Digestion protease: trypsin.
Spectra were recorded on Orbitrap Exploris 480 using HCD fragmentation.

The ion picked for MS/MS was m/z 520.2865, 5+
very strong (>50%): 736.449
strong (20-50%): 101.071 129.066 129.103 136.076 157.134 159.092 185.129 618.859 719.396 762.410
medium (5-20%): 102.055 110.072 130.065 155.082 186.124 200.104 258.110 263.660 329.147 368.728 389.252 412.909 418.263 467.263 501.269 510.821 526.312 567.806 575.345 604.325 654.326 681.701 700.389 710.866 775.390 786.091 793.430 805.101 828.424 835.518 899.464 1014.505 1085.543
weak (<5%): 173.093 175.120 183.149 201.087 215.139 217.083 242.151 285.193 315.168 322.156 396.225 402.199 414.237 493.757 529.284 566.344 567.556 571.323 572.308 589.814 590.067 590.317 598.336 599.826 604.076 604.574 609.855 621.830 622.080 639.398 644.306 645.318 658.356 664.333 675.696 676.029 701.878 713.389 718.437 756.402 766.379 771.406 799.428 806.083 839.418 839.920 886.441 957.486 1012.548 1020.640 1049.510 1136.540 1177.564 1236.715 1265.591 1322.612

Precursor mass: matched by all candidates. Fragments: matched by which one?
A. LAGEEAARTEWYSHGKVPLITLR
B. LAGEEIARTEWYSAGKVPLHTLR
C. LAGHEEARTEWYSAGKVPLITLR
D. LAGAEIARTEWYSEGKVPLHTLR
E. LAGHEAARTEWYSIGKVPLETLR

Chosen: D (LAGAEIARTEWYSEGKVPLHTLR). b and y ions that find a matching peak: 7 for A, 15 for B, 6 for C, 27 for D and 6 for E.

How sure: 0.99
Fragment ions: 101.071 -> int. AG-CO | 102.055 -> imm E | 110.072 -> imm H | 129.066 -> int. AG | 136.076 -> imm Y | 157.134 -> a2 | 159.092 -> imm W | 173.093 -> int. AE-CO | 175.120 -> y1 | 185.129 -> b2 | 186.124 -> y3-H2O²⁺ | 200.104 -> int. AGA | 201.087 -> int. AE | 215.139 -> int. TL | 217.083 -> int. SE | 242.151 -> b3 | 258.110 -> int. GAE | 263.660 -> y4²⁺ | 285.193 -> int. GKV | 315.168 -> int. EGK | 329.147 -> int. AGAE | 368.728 -> y6²⁺ | 389.252 -> y3 | 402.199 -> int. SEGK | 412.909 -> y11³⁺ | 414.237 -> int. EGKV | 418.263 -> y7²⁺ | 467.263 -> y12³⁺ | 510.821 -> y9²⁺ | 526.312 -> y4 | 572.308 -> y14³⁺ | 575.345 -> y10²⁺ | 609.855 -> y11-H2O²⁺ | 618.859 -> y11²⁺ | 639.398 -> y5 | 681.701 -> y17³⁺ | 700.389 -> y12²⁺ | 718.437 -> y6-H2O | 719.396 -> y18³⁺ | 736.449 -> y6 | 762.410 -> y19³⁺ | 786.091 -> y20³⁺ | 793.430 -> y13²⁺ | 805.101 -> y21³⁺ | 835.518 -> y7 | 899.464 -> y15-H2O²⁺ | 1012.548 -> b10 | 1020.640 -> y9 | 1236.715 -> y11